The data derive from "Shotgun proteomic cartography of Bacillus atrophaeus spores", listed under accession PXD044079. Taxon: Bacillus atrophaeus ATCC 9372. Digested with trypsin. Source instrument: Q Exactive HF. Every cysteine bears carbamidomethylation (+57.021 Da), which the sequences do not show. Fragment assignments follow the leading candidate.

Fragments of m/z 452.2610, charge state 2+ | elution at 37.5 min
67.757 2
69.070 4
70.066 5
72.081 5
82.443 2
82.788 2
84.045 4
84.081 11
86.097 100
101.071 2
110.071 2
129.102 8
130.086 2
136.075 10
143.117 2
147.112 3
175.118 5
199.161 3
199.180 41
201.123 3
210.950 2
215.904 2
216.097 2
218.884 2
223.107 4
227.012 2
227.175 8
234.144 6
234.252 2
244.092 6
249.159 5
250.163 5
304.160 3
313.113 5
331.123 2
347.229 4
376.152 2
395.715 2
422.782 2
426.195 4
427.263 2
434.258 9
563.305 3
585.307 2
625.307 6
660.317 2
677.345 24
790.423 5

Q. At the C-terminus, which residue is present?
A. Lysine [K].

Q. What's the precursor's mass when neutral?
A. Multiplying (m/z − 1.00728) by 2 gives a neutral mass of 902.507 Da.

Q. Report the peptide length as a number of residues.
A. Number of residues: 8.

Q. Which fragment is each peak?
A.
86.097 imm. L/I
199.180 a2
677.345 y6
84.081 imm. K-NH3
434.258 y4
227.175 b2
129.102 y1-H2O
234.144 y2
244.092 int. NE
313.113 int. NES-H2O
790.423 y7
347.229 y3
84.045 imm. E-H2O
201.123 int. SL
563.305 y5
147.112 y1
660.317 y6-NH3
331.123 int. NES
216.097 int. NE-CO
395.715 y7++
130.086 y1-NH3

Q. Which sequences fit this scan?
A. IINESLSK
P(correct): 0.99

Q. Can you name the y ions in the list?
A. y1, y2, y3, y4, y5, y6 and y7.